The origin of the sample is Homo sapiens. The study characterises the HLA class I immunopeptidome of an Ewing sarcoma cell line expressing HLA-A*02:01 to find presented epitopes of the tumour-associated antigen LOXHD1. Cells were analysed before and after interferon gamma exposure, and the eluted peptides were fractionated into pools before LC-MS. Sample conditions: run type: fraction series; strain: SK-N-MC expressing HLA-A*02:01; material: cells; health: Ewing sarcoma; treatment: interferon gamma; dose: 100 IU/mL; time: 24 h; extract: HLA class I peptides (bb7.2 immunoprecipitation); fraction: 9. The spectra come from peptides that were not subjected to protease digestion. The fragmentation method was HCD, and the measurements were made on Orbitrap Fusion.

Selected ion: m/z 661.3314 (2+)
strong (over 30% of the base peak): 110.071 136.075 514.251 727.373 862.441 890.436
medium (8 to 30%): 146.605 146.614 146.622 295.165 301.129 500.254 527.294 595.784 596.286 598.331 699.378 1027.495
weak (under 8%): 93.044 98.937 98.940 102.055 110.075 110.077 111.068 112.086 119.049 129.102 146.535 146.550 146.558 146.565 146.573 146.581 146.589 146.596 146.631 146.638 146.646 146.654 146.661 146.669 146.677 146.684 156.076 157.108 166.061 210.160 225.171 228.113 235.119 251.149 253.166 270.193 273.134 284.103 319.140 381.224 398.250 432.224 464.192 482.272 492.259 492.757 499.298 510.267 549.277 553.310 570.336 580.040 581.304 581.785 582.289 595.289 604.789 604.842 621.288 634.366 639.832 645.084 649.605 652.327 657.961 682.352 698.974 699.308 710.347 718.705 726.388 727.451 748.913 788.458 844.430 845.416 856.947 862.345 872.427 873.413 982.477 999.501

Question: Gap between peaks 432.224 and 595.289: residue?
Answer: The match is tyrosine (Y): gap 163.065, residue mass 163.063.

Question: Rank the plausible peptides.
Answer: RLQEAEYHYL (firm, 99%)

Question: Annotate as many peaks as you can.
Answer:
102.06  Imm-E
110.07  Imm-H
112.09  Imm-R-17
136.08  Imm-Y
253.17  b2-17
270.19  b2
273.13  int. YH-28
295.17  y2
301.13  int. YH
381.22  b3-17
398.25  b3
432.22  y3
464.19  int. YHY
499.30  a4
510.27  b4-17
514.25  b8^2
527.29  b4
570.34  a5
581.30  b5-17
595.29  y4
595.78  b9^2
596.29  b9^2 isotope
598.33  b5
652.33  precursor-18^2
699.38  a6
710.35  b6-17
727.37  b6
862.44  a7
872.43  b7-18
873.41  b7-17
890.44  b7
999.50  a8
1027.50  b8

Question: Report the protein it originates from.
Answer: Intraflagellar transport protein 172 homolog (IFT172, Q9UG01), residues 1044 to 1053.

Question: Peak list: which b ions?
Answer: b2, b3, b4, b5, b6, b7, b8 and b9.